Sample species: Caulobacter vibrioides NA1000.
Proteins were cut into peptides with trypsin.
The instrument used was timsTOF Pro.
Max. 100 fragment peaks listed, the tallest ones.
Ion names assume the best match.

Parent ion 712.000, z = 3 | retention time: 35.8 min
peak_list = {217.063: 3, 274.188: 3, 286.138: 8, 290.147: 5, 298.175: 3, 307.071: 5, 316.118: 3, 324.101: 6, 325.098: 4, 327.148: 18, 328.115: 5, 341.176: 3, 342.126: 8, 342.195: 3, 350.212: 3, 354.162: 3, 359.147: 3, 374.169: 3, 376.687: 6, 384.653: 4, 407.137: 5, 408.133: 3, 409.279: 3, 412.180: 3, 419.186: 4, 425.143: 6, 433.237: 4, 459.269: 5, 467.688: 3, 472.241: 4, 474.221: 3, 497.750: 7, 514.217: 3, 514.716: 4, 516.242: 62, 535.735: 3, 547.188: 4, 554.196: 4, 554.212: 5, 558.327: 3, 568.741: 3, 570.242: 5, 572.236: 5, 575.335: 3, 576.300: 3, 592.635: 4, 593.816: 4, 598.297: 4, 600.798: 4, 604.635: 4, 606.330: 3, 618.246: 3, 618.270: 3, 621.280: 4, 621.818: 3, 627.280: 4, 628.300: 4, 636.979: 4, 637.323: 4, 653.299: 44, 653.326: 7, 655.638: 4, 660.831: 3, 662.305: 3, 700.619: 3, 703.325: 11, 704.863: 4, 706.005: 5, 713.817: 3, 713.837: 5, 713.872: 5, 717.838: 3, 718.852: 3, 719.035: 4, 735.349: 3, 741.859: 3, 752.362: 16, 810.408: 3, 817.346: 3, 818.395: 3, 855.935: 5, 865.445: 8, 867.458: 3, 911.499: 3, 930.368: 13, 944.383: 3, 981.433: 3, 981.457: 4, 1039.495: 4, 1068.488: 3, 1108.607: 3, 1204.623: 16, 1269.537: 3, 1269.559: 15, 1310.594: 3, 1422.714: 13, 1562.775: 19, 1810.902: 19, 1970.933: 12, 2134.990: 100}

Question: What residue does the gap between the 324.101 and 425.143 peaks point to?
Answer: The difference is 101.042, which corresponds to threonine (T), residue mass 101.048.

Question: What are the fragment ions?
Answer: y2 290.147; b2 324.101; y5^2+ 327.148; int DDP 328.115; int PED 342.126; y6^2+ 376.687; b3-H2O 407.137; y3 419.186; b3 425.143; y7^2+ 433.237; y8^2+ 497.750; b8^2+ 514.217; y4 516.242; b4-H2O 554.212; y10-H2O^2+ 593.816; y5 653.299; precursor-H2O^3+ 706.005; y12^2+ 717.838; y6-NH3 735.349; y6 752.362; y7 865.445; b7 930.368; y10 1204.623; b10 1269.537; y13 1562.775; y15 1810.902; y16 1970.933

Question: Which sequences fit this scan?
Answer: YC[Carbamidomethyl]TFKDDPLEIVHPEDR
Posterior probability: 99%

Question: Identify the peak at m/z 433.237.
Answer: Peak m/z 433.237 -> y7^2+: the last 7 residues (IVHPEDR), charge 2+.